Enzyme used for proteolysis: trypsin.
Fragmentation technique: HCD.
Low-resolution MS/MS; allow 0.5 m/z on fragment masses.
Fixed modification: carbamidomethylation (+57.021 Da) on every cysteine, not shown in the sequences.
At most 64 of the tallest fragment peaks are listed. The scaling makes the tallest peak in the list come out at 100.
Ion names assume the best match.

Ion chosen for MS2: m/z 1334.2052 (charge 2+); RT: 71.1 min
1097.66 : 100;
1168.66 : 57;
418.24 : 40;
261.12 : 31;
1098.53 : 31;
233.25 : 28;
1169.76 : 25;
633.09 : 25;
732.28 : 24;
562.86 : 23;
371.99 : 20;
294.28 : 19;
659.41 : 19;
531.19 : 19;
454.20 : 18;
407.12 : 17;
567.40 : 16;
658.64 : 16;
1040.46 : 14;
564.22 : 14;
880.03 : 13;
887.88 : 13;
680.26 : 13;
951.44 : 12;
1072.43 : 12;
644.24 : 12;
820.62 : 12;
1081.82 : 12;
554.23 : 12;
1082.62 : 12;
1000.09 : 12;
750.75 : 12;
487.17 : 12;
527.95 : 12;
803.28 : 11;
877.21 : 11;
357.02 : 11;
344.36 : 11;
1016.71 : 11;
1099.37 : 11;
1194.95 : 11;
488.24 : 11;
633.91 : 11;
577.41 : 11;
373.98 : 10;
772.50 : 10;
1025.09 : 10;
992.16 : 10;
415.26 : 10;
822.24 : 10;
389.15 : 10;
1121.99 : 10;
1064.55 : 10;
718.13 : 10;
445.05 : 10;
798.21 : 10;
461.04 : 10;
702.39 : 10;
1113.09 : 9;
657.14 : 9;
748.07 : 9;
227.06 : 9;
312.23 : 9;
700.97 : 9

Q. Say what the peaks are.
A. y4 = 418.24, y5 +I = 531.19, y6 +I = 644.24, y7 +Q = 772.50, y10 +PLD = 1097.66, y11 +A = 1168.66, b2 +FI = 261.12, b4 +VT = 461.04, b6 +DG = 633.09, b7 +V = 732.28, a2 = 233.25, b6 isotope = 633.91, y10 isotope = 1098.53, y11 isotope = 1169.76

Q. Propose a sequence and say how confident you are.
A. FIVTDGVFSM[+15.9949]DGTIAPLDQIISLAK
Confidence: 99%
Not ruled out: nothing close

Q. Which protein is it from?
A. 8-amino-7-oxononanoate synthase 2 (bioF, P53556), residues 172 to 196.

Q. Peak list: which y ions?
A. y4, y5, y6, y7, y10 and y11.